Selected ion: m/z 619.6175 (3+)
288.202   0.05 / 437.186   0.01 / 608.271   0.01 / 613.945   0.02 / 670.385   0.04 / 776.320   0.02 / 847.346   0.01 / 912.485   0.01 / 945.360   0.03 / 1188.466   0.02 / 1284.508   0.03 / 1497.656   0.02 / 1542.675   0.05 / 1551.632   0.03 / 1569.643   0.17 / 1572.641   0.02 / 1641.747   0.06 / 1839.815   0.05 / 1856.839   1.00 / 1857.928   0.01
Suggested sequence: SQVFSTAADNQPAVDIR + a calcium ion in place of two protons (+37.947 Da) (site open)
ID confidence: 40%
Not ruled out: other 60%
Measured neutral mass: 1855.831 Da
Annotated peaks: 288.202 [y2]; 613.945 [prec-NH3+++]; 670.385 [y6]; 912.485 [y8]; 945.360 [b9]; 1284.508 [b12]; 1542.675 [y14]; 1551.632 [b15-H2O]; 1569.643 [b15]; 1641.747 [y15]; 1856.839 [prec]

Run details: Species: Akkermansia muciniphila ATCC BAA-835. The protein sample was treated with trypsin for digestion. Acquired on timsTOF Pro.